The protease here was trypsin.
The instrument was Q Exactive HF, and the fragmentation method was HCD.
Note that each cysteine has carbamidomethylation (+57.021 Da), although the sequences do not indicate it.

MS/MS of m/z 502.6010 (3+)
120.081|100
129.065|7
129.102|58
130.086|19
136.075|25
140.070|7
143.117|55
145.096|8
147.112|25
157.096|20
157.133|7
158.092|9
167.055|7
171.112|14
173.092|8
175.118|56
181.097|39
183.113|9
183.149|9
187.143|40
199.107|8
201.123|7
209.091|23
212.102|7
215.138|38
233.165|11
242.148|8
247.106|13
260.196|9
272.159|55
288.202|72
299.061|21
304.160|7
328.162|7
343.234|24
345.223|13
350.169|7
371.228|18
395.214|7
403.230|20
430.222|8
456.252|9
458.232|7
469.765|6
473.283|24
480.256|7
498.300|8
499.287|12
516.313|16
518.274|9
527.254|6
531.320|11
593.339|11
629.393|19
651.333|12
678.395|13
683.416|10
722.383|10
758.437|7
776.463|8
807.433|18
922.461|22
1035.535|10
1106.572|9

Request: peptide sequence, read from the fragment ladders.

The 3+ precursor ion, m/z 502.6010, has neutral mass 1504.781 Da.

y series (read from the C-terminus; start 19.018, water plus a proton):
y1 175.118: +156.100 = R
y2 304.160: +129.042 = E
y3 403.230: +99.070 = V
y4 531.320: +128.090 = K
y5 678.395: +147.075 = F
y6 807.433: +129.038 = E
y7 922.461: +115.028 = D
y8 1035.535: +113.074 = L/I
y9 1106.572: +71.037 = A
From the final y ion to the whole peptide (MH+): 399.22 = a gap, left open

The steps fix [399.22 Da]ALDEFKVER, where a mass stands for residues that they leave open. Each L may be isoleucine.

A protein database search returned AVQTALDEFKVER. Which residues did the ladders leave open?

399.22: AVQT, 399.212 by calculation
The peptide's calculated mass is 1504.789 Da.

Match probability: 99%
Explained peaks: 120.081: immonium F | 143.117: a2 | 158.092: y1-NH3 | 171.112: b2 | 175.118: y1 | 304.160: y2 | 395.214: y6-H2O++ | 403.230: y3 | 518.274: y8++ | 531.320: y4 | 678.395: y5 | 807.433: y6 | 922.461: y7 | 1035.535: y8 | 1106.572: y9